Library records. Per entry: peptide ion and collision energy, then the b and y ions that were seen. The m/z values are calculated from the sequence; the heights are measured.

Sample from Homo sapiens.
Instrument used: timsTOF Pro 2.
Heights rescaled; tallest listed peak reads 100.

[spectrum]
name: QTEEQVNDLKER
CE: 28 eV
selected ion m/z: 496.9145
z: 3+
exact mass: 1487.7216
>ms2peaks
873.479 ... 92 (y7), 774.410 ... 40 (y6)
715.326 ... 60 (b6), 680.839 ... 64 (y11++)
660.367 ... 57 (y5), 630.315 ... 64 (y10++)
616.257 ... 60 (b5), 565.794 ... 62 (y9++)
545.341 ... 64 (y4), 501.272 ... 100 (y8++)
488.199 ... 46 (b4), 437.243 ... 79 (y7++)
432.257 ... 60 (y3), 387.709 ... 71 (y6++)
304.162 ... 43 (y2)

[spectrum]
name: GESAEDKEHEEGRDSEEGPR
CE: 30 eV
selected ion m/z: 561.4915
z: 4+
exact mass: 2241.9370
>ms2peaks
949.909 ... 53 (y16++), 885.388 ... 93 (y15++)
846.348 ... 18 (b8), 827.874 ... 57 (y14++)
763.827 ... 73 (y13++), 674.310 ... 74 (y6)
630.776 ... 100 (y11++), 556.728 ... 64 (b10++)
492.207 ... 91 (b9++), 458.236 ... 63 (y4)
329.193 ... 15 (y3)

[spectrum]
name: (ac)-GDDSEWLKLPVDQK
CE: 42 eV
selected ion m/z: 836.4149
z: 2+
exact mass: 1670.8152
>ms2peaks
1397.658 ... 46 (b12), 1282.631 ... 51 (b11)
1126.662 ... 35 (y9), 1086.510 ... 32 (b9)
940.583 ... 30 (y8), 845.331 ... 36 (b7)
827.499 ... 29 (y7), 732.247 ... 100 (b6)
699.404 ... 90 (y6), 586.320 ... 57 (y5)
546.168 ... 49 (b5), 417.125 ... 63 (b4)
330.093 ... 65 (b3), 275.171 ... 18 (y2)

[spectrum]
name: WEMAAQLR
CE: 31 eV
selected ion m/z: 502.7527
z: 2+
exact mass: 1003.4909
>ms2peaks
717.302 ... 34 (b6), 689.376 ... 62 (y6)
558.336 ... 100 (y5), 518.207 ... 98 (b4)
288.203 ... 59 (y2)

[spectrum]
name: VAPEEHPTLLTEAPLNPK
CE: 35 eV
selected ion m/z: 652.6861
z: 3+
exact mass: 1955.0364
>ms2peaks
1317.668 ... 19 (b12), 1293.741 ... 24 (y12)
1196.688 ... 16 (y11), 1188.626 ... 4 (b11)
1095.641 ... 38 (y10), 1087.578 ... 15 (b10)
982.557 ... 26 (y9), 974.494 ... 35 (b9)
928.991 ... 67 (y17++), 893.473 ... 100 (y16++)
869.473 ... 33 (y8), 861.410 ... 4 (b8)
844.946 ... 25 (y15++), 780.425 ... 26 (y14++)
768.425 ... 47 (y7), 743.383 ... 19 (b14++)
715.904 ... 32 (y13++), 663.310 ... 27 (b6)
659.338 ... 29 (b12++), 647.374 ... 18 (y12++)
639.382 ... 49 (y6), 568.345 ... 67 (y5)
471.293 ... 36 (y4), 435.240 ... 38 (y8++)
397.208 ... 65 (b4), 358.208 ... 29 (y3)
320.195 ... 36 (y6++), 284.676 ... 31 (y5++)
244.166 ... 57 (y2)

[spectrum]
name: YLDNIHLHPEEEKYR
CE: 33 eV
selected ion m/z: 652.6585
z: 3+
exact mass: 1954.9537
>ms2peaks
1337.660 ... 22 (y10), 1200.601 ... 49 (y9)
1087.517 ... 43 (y8), 1006.510 ... 44 (b8)
950.458 ... 72 (y7), 896.952 ... 64 (y14++)
869.452 ... 12 (b7), 853.405 ... 43 (y6)
840.410 ... 97 (y13++), 809.897 ... 67 (b13++)
782.897 ... 52 (y12++), 756.367 ... 36 (b6)
725.875 ... 57 (y11++), 724.362 ... 38 (y5)
669.333 ... 74 (y10++), 619.309 ... 41 (b5)
616.807 ... 48 (b10++), 600.804 ... 42 (y9++)
595.320 ... 52 (y4), 544.262 ... 54 (y8++)
506.225 ... 30 (b4), 503.759 ... 70 (b8++)
475.733 ... 100 (y7++), 392.182 ... 33 (b3)
277.155 ... 49 (b2)

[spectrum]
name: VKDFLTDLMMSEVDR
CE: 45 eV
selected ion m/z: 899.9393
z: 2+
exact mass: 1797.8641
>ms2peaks
1571.708 ... 29 (y13), 1309.613 ... 34 (y11)
1196.529 ... 30 (y10), 1063.549 ... 17 (b9)
980.454 ... 20 (y8), 932.509 ... 74 (b8)
867.370 ... 57 (y7), 819.425 ... 41 (b7)
736.329 ... 62 (y6), 704.398 ... 43 (b6)
605.289 ... 48 (y5), 603.350 ... 42 (b5)
490.266 ... 100 (b4), 343.198 ... 80 (b3)